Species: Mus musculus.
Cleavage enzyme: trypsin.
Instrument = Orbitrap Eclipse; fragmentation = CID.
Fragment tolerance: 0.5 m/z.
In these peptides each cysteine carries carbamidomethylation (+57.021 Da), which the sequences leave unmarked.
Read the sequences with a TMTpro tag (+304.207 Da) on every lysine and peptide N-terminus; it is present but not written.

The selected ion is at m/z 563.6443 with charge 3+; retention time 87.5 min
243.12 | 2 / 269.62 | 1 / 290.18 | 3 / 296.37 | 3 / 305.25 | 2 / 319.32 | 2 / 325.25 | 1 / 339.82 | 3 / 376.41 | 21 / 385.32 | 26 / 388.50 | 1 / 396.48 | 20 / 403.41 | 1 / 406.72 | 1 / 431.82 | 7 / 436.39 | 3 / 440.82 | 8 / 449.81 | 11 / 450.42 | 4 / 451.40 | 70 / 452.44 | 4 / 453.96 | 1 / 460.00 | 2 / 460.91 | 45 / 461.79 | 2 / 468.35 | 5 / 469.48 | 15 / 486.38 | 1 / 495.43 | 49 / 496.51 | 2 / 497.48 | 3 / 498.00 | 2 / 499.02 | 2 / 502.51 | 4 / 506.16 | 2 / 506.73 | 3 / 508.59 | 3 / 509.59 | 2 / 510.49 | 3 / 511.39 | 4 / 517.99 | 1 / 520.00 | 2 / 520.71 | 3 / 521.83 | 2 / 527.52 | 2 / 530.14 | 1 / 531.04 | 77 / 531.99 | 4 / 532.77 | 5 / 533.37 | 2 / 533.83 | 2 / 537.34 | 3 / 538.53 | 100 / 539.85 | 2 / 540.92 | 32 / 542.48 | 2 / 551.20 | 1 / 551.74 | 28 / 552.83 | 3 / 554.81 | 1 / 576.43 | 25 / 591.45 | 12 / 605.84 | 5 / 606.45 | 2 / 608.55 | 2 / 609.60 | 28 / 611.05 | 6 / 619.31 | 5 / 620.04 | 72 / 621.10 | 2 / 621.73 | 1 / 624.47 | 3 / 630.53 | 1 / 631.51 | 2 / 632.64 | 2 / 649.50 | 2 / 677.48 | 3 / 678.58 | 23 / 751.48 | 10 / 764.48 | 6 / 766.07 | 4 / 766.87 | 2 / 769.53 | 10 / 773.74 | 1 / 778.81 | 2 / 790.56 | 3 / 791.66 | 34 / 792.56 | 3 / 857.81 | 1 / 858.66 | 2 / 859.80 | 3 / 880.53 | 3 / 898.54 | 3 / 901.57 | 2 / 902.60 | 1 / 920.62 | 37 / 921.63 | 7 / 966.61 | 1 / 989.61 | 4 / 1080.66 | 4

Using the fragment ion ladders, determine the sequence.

A precursor at m/z 563.6443 with charge 3+ means a neutral mass of 1687.911 Da.

y ions read from the C-terminal end; the starting point is water plus a proton (19.018):
y1 451.40: +432.38 = K(+304.21)
y2 538.53: +87.13 = S
y3 609.60: +71.07 = A
y4 769.53: +159.93 = C(+57.02)
y5 898.54: +129.01 = E
MH+ exceeds the last y ion by 790.38, corresponding to an unread stretch

Reading from the N-terminal end, the b series starts at a proton (1.007):
b1 436.39: +435.38 = M with the terminal +304.21
b3 678.58: +242.19 = a gap that could be E + L/I, or N + Q
b4 791.66: +113.08 = L/I
b5 920.62: +128.96 = E
b6 1080.66: +160.04 = C(+57.02)
Spacing between the final b ion and MH+ minus water: 590.25 = an unread stretch

Combined: M<242.19>LECASK. These steps give only the mass of each gap. I and L are not distinguished.

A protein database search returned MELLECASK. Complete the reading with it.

EL accounts for the 242.19 gap (calc. 242.127).
The peptide's calculated mass is 1687.913 Da.

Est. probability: 99%
Ions assigned:
m/z 376.41: y(4)-H2O(2+)
m/z 385.32: y(4)(2+)
m/z 396.48: b(4)(2+)
m/z 436.39: b(1)
m/z 440.82: y(5)-H2O(2+)
m/z 449.81: y(5)(2+)
m/z 451.40: y(1)
m/z 452.44: y(1) 13C
m/z 460.91: b(5)(2+)
m/z 538.53: y(2)
m/z 540.92: b(6)(2+)
m/z 576.43: b(7)(2+)
m/z 591.45: y(3)-H2O
m/z 609.60: y(3)
m/z 620.04: b(8)(2+)
m/z 678.58: b(3)
m/z 769.53: y(4)
m/z 791.66: b(4)
m/z 792.56: b(4) 13C
m/z 898.54: y(5)
m/z 920.62: b(5)
m/z 921.63: b(5) 13C
m/z 1080.66: b(6)